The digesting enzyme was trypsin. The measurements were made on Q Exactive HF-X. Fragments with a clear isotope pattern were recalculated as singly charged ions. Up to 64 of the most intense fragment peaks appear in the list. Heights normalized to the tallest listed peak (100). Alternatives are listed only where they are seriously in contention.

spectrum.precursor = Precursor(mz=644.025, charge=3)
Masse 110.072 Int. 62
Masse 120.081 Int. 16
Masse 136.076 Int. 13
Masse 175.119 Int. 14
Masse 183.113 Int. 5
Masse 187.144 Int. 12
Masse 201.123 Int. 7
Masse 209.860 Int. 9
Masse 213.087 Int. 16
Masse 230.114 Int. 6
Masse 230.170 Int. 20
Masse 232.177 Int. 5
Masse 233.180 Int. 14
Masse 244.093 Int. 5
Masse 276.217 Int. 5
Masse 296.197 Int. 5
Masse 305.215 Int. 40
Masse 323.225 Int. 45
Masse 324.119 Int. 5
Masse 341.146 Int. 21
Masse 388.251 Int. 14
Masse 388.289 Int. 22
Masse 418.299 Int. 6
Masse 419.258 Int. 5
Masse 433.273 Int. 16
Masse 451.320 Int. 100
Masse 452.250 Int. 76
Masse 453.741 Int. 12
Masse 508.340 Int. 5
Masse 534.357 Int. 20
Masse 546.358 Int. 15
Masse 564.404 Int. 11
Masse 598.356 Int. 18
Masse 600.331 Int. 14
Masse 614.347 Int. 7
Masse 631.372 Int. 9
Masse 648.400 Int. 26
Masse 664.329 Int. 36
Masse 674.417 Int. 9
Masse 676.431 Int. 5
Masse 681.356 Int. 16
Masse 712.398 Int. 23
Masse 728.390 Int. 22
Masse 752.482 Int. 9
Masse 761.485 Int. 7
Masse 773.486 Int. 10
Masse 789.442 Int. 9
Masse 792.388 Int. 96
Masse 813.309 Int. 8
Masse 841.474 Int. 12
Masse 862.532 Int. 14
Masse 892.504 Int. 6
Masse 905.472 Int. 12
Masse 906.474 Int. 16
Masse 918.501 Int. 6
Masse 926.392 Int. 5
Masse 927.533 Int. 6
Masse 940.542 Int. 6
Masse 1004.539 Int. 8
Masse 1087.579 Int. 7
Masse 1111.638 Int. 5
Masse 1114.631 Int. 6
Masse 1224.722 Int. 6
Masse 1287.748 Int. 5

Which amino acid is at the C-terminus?
That is lysine (K).

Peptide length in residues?
Residue count: 11.

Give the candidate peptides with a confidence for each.
(+304.21)-M(+15.99)PDQLVTLNM(+15.99)K(+304.21)
Confidence: confident, 99%

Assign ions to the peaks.
305.215 intact tag, 341.146 int. PDQ, 451.320 y1, 452.250 b1, 534.357 y2-CH4SO, 598.356 y2, 600.331 b3-CH4SO, 648.400 y3-CH4SO, 664.329 b3, 712.398 y3, 728.390 b4-CH4SO, 761.485 y4-CH4SO, 792.388 b4, 841.474 b5-CH4SO, 862.532 y5-CH4SO, 905.472 b5, 940.542 b6-CH4SO, 1004.539 b6, 1087.579 b7-H2O

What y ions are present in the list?
y1, y2 and y3.

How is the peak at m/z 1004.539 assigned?
The annotation at m/z 1004.539 is b6, which stands for the first 6 residues (MPDQLV), charge 1+.

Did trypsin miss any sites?
Zero missed sites.

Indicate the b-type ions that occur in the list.
b1, b3, b4, b5 and b6.